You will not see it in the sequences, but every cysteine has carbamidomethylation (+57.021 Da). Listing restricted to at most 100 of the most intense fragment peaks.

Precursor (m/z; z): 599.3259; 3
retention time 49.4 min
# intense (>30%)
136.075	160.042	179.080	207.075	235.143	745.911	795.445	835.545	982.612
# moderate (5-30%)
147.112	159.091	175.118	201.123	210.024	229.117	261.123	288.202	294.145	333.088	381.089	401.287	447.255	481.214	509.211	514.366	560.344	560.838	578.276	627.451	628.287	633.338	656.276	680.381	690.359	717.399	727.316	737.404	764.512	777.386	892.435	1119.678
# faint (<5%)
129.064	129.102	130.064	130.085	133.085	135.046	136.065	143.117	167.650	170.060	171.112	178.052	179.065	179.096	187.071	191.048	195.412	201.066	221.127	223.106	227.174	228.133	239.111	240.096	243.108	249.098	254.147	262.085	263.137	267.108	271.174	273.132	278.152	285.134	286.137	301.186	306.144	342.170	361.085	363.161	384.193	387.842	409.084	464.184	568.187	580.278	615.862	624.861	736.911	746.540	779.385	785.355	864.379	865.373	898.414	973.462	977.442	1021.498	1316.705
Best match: [Carbamyl]-YVGGQEHFAHLLILR (highly likely, 90%)
Mods: carbamylation on the N-terminus
Chemical formula: C83H126N24O21
Calculated monoisotopic mass: 1794.9529 Da
Share of listed intensity explained: 62%
Backbone bonds with an ion: 13 of 14
Neutral mass: 1794.956 Da
Stretches of unproven order: G4-Q5
Peak annotations: 175.118 [y(1)], 288.202 [y(2)], 401.287 [y(3)], 514.366 [y(4)], 627.451 [y(5)], 764.512 [y(6)], 835.545 [y(7)], 982.612 [y(8)], 1119.678 [y(9)], 560.344 [y(9)^2], 624.861 [y(10)^2], 717.399 [y(12)^2], 745.911 [y(13)^2], 795.445 [y(14)^2], 207.075 [b(1)], 306.144 [b(2)], 363.161 [b(3)], 481.214 [b(8)^2], 271.174 [y(2)-NH3], 615.862 [y(10)-H2O^2], 680.381 [y(11)-NH3^2], 736.911 [y(13)-H2O^2], 737.404 [y(13)-NH3^2], 179.080 [a(1)], 278.152 [a(2)], 227.174 [internal-LL], 239.111 [internal-EH-CO], 243.108 [internal-GGQ], 249.098 [internal-EH-H2O], 267.108 [internal-EH], 285.134 [internal-HF], 136.075 [Y immonium]

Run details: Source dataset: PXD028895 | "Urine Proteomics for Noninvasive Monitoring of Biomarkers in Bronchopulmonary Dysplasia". Sample from Homo sapiens. Sample details: material: urine; time: within 72 hours of birth; extract: MStern Blotting tryptic digest. Proteins were proteolysed with trypsin. Peptides were fragmented with HCD and the spectra were recorded on Q Exactive.